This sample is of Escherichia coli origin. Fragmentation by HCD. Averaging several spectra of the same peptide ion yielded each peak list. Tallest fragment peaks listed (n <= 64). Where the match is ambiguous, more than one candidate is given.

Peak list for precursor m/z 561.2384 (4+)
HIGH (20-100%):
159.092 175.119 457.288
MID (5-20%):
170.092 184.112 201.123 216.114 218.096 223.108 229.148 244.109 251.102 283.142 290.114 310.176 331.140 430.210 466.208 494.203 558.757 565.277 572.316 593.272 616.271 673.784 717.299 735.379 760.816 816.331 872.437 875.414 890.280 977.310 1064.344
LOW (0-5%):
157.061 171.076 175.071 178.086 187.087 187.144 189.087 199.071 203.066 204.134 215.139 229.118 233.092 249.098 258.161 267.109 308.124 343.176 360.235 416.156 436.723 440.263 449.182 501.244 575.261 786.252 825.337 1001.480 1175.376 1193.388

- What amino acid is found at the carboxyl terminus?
  Arginine, i.e. R.

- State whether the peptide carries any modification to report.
  Yes, this peptide carries deamidation on N10.

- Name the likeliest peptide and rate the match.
  - YSGWVESSDN(+0.98)DEHYDPGKR (almost certain, 99%)

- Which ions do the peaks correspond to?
  SS-H2O internal (157.06), immonium W (159.09), SS internal (175.07), y1 (175.12), VE-CO internal (201.12), SD internal (203.07), GW-CO internal (216.11), a2 (223.11), VE internal (229.12), y4++ (229.15), b2-H2O (233.09), GW internal (244.11), EH-H2O internal (249.10), b2 (251.10), EH internal (267.11), b3-H2O (290.11), b3 (308.12), SGW internal (331.14), GWV internal (343.18), y3 (360.24), HYD internal (416.16), SGWV internal (430.21), y7++ (436.72), y4-NH3 (440.26), y4 (457.29), a4 (466.21), b4 (494.20), y8++ (501.24), y9++ (558.76), a5 (565.28), y5 (572.32), b5-H2O (575.26), b5 (593.27), y10++ (616.27), y11++ (673.78), y12++ (717.30), y6 (735.38), y13++ (760.82), y14-H2O++ (816.33), y14++ (825.34), y7 (872.44), y8 (1001.48)

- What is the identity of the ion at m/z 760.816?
  m/z 760.816 represents y13++, namely the last 13 residues (SSDNDEHYDPGKR), charge 2+.